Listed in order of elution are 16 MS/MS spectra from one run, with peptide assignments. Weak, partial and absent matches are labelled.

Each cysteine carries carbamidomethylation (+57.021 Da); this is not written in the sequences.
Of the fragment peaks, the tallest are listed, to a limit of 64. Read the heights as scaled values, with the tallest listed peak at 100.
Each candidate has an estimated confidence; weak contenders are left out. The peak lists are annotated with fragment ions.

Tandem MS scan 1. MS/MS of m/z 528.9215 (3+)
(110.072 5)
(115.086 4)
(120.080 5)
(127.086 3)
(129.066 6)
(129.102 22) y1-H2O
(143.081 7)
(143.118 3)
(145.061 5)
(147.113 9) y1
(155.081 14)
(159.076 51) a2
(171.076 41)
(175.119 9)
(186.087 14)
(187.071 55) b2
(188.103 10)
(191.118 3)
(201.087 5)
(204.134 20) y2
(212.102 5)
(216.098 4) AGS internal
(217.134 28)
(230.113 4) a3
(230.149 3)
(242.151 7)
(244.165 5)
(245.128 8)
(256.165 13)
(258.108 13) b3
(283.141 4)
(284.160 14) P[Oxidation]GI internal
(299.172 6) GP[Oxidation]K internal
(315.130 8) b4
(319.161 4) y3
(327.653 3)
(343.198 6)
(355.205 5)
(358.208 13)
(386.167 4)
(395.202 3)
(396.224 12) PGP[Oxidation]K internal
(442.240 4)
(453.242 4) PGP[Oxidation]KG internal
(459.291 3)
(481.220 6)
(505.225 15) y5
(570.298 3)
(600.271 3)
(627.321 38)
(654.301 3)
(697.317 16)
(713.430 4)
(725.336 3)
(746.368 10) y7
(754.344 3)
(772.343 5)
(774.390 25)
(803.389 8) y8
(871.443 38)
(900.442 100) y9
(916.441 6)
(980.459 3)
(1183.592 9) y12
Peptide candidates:
#1 GEAGSP[Oxidation]GIPGP[Oxidation]KGEDGK (medium)

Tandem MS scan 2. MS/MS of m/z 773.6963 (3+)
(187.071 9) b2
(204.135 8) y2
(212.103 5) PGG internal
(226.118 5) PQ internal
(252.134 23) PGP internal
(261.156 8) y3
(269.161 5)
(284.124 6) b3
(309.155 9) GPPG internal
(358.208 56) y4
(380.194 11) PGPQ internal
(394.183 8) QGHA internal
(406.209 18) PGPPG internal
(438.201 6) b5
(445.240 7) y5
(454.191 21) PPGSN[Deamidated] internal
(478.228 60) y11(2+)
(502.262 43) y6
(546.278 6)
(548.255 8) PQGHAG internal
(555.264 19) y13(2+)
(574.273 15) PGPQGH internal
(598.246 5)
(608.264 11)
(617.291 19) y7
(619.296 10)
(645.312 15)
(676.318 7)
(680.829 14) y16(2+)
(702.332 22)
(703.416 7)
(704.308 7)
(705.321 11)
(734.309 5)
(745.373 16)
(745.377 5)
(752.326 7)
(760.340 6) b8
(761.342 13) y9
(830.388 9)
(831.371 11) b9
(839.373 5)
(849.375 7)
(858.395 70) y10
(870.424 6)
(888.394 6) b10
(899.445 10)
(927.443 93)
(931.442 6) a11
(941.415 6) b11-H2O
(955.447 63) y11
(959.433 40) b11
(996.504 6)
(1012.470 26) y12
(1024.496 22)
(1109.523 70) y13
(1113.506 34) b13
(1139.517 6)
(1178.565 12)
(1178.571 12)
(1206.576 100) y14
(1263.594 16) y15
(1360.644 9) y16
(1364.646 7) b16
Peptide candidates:
#1 GEPGPQGHAGAPGPPGPPGSN[Deamidated]GSPGGK (high)
Modifications: deamidation on N21; Precursor error: -0.2 ppm; Taxon: Canis lupus; Residues the ladder does not order: G1-E2, G4-P5, Q6-H8, G19-S20, G26-K27

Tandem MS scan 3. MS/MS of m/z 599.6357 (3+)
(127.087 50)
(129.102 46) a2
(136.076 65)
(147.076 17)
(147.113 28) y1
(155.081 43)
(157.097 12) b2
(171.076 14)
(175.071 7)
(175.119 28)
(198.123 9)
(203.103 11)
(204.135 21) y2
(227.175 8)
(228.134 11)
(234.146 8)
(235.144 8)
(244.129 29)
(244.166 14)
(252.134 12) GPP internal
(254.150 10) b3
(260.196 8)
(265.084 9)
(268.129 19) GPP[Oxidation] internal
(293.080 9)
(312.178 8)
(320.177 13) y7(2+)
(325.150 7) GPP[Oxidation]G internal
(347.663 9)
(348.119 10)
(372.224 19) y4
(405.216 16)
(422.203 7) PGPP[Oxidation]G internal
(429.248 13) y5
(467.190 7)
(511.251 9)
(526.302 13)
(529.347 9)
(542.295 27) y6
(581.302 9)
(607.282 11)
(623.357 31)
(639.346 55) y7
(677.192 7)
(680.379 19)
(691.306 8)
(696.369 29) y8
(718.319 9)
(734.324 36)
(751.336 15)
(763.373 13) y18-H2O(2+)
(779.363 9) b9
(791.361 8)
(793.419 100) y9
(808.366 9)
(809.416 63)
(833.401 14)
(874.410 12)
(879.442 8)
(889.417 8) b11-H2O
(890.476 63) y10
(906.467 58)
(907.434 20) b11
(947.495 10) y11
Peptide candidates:
#1 VGPP[Oxidation]GPSGNAGPPGPP[Oxidation]GPAGK (low)

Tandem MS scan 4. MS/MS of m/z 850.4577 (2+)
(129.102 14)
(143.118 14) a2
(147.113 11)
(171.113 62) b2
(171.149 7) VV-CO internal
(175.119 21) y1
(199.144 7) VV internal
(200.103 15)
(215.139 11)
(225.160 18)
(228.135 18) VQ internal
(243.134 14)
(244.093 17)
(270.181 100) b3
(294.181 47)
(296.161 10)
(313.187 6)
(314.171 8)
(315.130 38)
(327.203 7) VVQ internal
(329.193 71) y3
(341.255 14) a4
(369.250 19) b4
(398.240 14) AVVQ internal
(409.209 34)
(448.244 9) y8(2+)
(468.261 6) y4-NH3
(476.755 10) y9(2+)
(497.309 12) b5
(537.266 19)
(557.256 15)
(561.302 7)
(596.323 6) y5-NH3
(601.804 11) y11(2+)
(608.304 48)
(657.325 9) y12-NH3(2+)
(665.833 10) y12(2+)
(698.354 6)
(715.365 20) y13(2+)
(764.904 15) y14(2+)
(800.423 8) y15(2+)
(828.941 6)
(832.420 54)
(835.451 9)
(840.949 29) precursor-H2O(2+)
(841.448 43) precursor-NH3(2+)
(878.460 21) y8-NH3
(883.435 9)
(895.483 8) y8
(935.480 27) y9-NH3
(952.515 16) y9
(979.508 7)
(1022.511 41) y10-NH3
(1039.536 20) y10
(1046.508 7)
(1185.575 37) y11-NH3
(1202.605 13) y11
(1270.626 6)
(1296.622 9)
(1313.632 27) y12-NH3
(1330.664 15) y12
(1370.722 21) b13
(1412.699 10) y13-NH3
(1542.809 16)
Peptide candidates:
#1 VAVVQYSGPGQQRPGR selected as M+1 (high)
Modifications: none; Taxon: Canis lupus; Residues the ladder does not order: P9-R13, P14-G15

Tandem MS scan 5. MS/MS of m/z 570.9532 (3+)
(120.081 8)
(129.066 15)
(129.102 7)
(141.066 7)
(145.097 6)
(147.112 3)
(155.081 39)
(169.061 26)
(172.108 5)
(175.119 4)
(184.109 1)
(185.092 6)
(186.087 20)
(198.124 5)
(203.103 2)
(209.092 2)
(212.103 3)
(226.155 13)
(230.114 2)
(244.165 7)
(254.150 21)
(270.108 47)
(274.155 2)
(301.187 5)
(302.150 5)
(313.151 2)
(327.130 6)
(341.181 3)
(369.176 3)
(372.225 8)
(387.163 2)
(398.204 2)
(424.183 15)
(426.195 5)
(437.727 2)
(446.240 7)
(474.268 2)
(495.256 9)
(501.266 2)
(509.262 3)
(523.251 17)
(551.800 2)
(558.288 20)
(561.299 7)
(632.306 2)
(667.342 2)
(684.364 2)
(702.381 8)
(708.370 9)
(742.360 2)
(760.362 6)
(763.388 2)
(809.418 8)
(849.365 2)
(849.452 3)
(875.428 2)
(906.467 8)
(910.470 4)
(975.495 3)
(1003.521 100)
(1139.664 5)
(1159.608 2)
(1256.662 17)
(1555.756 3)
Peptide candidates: none found

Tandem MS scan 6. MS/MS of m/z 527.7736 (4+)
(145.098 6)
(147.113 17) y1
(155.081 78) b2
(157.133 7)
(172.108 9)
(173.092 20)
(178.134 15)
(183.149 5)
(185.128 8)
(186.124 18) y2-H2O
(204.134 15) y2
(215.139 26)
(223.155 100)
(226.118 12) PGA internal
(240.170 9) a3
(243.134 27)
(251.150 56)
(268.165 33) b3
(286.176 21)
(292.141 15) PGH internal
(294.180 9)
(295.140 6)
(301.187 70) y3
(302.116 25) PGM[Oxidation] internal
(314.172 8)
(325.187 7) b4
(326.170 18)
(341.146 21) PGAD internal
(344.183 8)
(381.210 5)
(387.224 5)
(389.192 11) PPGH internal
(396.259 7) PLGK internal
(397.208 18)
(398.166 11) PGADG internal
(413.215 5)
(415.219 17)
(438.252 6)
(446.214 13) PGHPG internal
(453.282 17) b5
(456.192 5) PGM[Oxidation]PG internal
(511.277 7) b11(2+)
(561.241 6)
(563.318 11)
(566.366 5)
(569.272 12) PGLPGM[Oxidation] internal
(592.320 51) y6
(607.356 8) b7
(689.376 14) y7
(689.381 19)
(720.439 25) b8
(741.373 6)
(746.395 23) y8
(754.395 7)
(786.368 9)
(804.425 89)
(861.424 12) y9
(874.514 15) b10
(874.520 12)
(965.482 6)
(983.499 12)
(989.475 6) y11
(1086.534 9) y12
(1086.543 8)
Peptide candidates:
#1 GPLGKPGLPGM[Oxidation]PGADGPPGHPGK selected as M+1 (medium)
#2 GPLGKPGLP[Oxidation]GMPGADGPPGHPGK selected as M+1 (very low)
#3 GPLGKPGLPGMP[Oxidation]GADGPPGHPGK selected as M+1 (very low)
Too few site-determining ions to place the modification firmly.

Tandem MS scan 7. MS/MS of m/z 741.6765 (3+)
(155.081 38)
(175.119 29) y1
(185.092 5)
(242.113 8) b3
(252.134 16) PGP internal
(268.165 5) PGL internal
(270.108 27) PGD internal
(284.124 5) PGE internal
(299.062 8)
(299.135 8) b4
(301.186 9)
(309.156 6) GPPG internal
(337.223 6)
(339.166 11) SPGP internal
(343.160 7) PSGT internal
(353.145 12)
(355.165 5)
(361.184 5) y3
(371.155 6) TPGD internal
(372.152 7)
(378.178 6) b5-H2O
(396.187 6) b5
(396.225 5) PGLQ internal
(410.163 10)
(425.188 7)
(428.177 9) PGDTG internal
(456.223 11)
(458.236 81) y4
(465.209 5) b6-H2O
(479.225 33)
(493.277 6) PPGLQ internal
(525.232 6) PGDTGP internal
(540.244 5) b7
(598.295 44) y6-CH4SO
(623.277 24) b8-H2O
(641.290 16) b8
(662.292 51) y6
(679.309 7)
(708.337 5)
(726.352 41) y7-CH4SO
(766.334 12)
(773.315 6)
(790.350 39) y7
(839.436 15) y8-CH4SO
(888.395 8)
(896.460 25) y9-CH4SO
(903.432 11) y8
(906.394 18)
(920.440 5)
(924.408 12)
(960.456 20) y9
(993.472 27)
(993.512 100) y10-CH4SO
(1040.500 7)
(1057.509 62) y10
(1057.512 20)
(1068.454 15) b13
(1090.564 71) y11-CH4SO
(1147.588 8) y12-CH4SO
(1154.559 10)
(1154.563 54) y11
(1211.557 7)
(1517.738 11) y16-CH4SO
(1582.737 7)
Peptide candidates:
#1 GSPGPSGTPGDTGPPGLQGM[Oxidation]PGER selected as M+1 (fairly high)
Modifications: oxidation on M20; Taxon: Canis lupus; Residues the ladder does not order: G1-P3, S6-G7, P9-G13, G19-M20, G22-E23

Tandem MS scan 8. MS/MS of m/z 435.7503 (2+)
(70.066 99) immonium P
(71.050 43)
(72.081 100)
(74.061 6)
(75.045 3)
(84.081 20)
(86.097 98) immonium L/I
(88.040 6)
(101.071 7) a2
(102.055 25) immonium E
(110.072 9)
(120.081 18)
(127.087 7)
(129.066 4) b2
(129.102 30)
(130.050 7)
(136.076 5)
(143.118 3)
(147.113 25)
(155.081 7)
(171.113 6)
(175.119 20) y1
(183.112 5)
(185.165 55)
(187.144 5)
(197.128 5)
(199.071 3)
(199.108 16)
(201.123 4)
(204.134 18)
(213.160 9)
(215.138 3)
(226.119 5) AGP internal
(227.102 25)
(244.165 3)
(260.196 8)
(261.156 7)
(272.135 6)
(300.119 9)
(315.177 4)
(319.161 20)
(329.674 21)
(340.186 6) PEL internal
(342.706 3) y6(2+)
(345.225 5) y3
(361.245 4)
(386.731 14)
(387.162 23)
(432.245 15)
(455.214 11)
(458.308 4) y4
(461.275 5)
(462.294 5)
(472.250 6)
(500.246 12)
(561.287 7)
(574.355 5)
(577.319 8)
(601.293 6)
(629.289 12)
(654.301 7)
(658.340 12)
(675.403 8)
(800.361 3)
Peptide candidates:
#1 GAGPELGLR selected as M+1 (low)

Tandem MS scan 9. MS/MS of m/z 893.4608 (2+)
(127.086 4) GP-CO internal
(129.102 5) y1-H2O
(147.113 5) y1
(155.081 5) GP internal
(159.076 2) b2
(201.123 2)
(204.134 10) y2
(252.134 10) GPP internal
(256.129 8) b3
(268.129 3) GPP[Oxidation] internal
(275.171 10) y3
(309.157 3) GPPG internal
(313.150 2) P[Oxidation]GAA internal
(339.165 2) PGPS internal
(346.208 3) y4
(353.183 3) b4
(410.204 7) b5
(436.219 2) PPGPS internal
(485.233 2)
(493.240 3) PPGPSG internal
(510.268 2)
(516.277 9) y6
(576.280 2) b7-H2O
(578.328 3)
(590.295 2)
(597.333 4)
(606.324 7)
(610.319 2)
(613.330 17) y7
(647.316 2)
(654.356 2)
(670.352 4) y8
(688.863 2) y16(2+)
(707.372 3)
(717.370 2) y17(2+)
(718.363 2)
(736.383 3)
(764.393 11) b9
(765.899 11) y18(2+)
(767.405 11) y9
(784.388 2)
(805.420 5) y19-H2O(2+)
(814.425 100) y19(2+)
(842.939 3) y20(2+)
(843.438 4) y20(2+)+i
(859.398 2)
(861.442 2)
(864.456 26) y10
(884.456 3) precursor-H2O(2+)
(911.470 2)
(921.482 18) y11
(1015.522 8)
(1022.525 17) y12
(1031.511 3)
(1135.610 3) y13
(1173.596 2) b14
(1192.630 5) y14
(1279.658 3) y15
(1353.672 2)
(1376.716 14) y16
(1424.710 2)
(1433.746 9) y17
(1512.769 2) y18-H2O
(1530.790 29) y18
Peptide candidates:
#1 TGPPGPSGITGPPGPP[Oxidation]GAAGK (medium)

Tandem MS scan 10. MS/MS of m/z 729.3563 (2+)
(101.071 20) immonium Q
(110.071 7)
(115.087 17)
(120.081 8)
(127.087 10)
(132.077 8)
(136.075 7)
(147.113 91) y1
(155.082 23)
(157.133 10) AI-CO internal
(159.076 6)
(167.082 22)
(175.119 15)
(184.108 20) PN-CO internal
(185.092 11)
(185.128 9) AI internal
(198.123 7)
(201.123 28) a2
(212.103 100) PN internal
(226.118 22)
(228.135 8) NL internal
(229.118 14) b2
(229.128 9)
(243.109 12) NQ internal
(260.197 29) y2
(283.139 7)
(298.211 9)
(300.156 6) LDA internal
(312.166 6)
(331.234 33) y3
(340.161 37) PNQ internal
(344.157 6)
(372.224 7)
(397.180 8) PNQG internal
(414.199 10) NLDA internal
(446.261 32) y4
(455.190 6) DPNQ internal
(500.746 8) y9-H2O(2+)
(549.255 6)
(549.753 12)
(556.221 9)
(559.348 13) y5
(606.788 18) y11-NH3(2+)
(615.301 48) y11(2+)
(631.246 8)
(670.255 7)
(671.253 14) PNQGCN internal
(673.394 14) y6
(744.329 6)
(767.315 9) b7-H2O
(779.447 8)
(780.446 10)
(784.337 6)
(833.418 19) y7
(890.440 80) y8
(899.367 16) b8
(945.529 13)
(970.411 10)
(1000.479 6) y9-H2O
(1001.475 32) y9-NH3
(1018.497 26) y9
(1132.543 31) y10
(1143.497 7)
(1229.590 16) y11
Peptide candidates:
#1 IDPNQGCNLDAIK (high)
Modifications: only the fixed ones; Precursor error: +0.0 ppm; Residues the ladder does not order: I1-D2

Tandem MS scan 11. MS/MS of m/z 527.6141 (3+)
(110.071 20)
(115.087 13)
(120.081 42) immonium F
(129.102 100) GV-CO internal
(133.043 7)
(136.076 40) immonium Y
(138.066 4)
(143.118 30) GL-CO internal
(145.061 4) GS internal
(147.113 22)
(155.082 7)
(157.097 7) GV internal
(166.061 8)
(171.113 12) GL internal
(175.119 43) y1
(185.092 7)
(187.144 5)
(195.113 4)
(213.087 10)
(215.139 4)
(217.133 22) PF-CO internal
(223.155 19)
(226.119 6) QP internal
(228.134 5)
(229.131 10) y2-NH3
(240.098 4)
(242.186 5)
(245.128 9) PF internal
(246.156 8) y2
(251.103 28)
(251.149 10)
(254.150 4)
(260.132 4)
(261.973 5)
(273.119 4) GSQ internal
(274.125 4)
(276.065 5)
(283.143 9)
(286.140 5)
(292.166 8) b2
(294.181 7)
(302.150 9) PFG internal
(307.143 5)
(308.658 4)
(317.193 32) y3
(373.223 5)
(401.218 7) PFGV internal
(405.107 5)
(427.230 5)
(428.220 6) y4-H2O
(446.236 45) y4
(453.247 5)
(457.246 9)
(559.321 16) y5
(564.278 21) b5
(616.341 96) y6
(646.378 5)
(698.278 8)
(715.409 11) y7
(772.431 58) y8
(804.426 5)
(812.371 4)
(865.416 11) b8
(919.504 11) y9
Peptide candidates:
#1 YKGSQPFGVGLEAAR selected as M+1 (high)
Modifications: none; Taxon: Canis lupus; Residues the ladder does not order: Y1-K2, G3-Q5

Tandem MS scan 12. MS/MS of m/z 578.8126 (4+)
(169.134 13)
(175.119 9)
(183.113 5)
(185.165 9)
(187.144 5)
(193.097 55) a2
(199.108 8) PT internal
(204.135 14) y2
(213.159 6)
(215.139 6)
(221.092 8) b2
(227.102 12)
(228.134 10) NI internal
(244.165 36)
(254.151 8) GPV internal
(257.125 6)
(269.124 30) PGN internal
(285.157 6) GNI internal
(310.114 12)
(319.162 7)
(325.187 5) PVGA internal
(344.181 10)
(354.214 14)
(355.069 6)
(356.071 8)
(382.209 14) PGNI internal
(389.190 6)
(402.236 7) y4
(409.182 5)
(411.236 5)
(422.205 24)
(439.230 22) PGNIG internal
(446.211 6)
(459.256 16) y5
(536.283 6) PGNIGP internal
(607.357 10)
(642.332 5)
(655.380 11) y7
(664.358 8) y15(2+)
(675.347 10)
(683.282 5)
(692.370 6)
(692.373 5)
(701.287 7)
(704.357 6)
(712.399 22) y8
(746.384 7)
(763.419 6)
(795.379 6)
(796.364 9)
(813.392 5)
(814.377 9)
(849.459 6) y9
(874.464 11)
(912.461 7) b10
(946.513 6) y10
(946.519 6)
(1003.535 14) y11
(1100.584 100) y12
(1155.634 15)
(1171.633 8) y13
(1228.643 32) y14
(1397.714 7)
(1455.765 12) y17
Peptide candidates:
#1 GYPGNIGPVGAVGAPGPHGPVGPTGK selected as M+2 (fairly high)
Modifications: none; Taxon: Canis lupus; Residues the ladder does not order: G1-Y2, P3-V9, P20-V21, P23-T24, G25-K26

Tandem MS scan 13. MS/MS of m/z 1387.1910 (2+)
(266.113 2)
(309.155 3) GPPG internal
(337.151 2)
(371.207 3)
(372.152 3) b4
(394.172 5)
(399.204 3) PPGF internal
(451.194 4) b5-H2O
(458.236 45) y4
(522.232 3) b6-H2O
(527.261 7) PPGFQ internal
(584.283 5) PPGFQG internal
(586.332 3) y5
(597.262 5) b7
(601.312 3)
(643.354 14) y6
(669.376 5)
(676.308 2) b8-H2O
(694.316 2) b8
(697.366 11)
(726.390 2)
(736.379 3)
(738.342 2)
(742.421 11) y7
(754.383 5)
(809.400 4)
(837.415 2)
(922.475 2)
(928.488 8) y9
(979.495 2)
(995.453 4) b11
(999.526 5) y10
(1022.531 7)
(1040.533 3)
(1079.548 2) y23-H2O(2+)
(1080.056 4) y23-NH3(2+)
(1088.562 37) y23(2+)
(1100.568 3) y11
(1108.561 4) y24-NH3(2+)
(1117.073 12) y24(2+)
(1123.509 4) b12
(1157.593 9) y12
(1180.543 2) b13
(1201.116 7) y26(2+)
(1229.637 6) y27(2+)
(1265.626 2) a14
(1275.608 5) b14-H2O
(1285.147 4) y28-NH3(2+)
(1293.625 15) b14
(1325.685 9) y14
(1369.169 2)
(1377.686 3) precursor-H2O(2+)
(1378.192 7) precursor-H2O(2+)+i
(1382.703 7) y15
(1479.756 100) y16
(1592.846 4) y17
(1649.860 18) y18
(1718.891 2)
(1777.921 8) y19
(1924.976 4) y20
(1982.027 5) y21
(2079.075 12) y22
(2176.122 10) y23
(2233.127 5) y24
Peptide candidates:
#1 GEQGPAGPPGFQGLPGPAGTAGEVGKPGER selected as M+1 (high)
Modifications: none; Taxon: Canis lupus; Residues the ladder does not order: G1-Q3, P5-A6, P17-A18, G22-E23, P27-R30

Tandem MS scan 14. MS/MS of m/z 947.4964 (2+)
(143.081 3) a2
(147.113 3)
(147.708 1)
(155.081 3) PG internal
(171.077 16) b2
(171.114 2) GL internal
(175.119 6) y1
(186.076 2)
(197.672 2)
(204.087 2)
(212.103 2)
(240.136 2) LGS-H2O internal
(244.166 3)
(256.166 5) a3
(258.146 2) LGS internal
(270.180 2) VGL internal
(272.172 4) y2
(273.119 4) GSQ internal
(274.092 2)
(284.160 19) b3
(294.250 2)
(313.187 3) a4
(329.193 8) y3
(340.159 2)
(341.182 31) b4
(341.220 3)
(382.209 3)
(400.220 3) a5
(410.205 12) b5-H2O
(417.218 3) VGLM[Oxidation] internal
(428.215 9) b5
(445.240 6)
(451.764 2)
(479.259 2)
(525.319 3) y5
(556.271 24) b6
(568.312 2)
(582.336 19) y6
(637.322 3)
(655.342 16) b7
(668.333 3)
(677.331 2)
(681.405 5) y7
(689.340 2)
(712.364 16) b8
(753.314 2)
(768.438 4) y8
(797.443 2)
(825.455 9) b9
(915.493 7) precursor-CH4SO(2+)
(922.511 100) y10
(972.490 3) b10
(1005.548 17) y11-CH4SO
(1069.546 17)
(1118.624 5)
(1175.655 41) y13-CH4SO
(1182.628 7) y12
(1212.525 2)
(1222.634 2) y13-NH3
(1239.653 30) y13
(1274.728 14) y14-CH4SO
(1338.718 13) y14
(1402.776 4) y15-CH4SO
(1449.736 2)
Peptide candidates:
#1 [Delta:H(2)C(2)]-SGLGSQVGLM[Oxidation]PGSVGPVGPR (fairly high)
Modifications: an acetaldehyde adduct on the N-terminus and oxidation on M10; Precursor error: +0.2 ppm; Taxon: Canis lupus; Residues the ladder does not order: S1-G2, P11-G12, P16-V17

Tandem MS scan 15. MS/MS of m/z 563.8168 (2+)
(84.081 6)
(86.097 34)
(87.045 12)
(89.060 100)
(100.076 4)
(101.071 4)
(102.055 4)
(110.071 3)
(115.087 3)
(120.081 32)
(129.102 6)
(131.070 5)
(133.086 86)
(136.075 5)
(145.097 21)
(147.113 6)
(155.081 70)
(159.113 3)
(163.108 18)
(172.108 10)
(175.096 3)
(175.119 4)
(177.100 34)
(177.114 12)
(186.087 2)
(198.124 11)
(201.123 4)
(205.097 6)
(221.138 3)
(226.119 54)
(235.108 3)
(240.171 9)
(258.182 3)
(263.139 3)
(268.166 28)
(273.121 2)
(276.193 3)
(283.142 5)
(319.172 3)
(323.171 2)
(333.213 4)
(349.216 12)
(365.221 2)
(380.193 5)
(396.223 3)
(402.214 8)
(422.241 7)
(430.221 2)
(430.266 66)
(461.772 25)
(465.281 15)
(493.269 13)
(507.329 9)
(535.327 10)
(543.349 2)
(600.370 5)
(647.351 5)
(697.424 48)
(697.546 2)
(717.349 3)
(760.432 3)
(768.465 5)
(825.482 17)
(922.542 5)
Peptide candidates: no reliable match

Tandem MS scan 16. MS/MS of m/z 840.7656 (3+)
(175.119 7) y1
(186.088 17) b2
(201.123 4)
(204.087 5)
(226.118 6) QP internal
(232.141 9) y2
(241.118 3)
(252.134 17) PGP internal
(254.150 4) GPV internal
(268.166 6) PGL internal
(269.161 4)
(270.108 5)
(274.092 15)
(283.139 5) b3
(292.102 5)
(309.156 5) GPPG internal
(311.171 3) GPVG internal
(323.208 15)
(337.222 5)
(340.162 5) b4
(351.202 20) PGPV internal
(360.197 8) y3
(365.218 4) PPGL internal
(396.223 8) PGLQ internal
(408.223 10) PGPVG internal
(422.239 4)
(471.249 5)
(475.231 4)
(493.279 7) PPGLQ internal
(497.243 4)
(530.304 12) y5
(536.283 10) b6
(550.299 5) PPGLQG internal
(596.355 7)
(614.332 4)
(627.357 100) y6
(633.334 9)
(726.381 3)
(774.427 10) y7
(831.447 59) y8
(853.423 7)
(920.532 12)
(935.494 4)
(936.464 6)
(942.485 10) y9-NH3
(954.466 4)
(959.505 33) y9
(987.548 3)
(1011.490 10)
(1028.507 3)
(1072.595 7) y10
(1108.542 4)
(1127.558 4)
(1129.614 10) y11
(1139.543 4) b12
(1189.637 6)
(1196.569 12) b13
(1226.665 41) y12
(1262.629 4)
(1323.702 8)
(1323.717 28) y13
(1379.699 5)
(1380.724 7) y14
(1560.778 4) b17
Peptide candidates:
#1 GQPGPVGPQGYTGPPGLQGFPGLQGR selected as M+1 (high)
Modifications: none; Residues the ladder does not order: G1-Q2, P5-V6, G7-T12, G22-L23

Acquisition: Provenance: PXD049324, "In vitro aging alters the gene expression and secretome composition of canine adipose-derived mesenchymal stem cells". The sample was prepared from Canis lupus familiaris. Experimental condition: strain: adipose-derived mesenchymal stem cells; material: secretome (conditioned culture medium); health: healthy donor; medium: serum-free DMEM low glucose, 48 h; extract: TCA/deoxycholate protein precipitation, trypsin digest. The digest was prepared with trypsin. For these measurements the instrument was Q Exactive Plus.